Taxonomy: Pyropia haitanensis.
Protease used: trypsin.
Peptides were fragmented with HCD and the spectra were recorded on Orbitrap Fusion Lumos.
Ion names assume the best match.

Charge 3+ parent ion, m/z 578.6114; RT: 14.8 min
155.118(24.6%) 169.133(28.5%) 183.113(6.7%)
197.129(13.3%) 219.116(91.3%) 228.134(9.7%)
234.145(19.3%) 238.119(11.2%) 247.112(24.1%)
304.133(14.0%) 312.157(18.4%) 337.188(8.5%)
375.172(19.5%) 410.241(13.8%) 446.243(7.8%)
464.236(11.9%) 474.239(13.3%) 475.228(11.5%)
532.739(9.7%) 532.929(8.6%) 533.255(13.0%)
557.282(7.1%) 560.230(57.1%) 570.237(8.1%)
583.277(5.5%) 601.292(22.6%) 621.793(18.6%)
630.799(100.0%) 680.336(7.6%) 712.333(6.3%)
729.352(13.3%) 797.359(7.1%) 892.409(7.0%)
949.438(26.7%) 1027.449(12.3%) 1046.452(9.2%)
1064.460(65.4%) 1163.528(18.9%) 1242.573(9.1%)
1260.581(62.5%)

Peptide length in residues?
Number of residues: 16.

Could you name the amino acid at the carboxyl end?
The residue is lysine (K).

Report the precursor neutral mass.
With 1.00728 as the proton mass, (m/z − 1.00728) × 3 = 1732.812 Da.

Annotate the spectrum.
234.145: y2 +SK
464.236: y4 +TE
601.292: y5 +H
729.352: y6 +Q
892.409: y7 +Y
949.438: y8 +G
475.228: y8^2
1064.460: y9 +D
532.739: y9^2
1163.528: y10 +V
1260.581: y11 +P
630.799: y11^2
680.336: y12^2 +V
247.112: b2 +M(+15.99)V
304.133: b3 +G
375.172: b4 +A
474.239: b5 +V
583.277: y5-H2O
712.333: y6-NH3
1046.452: y9-H2O
1242.573: y11-H2O
621.793: y11-H2O^2
183.113: b2-CH4SO
410.241: b5-CH4SO
219.116: a2
446.243: a5
557.282: parent-CH4SO^3
169.133: VP-CO internal
197.129: VP internal
228.134: VGA internal
312.157: PVD internal

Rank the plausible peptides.
M(+15.99)VGAVPVDGYQHTESK
ID confidence: 0.99

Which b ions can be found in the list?
b2, b3, b4 and b5.

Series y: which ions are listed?
y2, y4, y5, y6, y7, y8, y9, y10, y11 and y12.

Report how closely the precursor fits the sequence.
The error is +1.9 ppm, given a calculated m/z of 578.6103.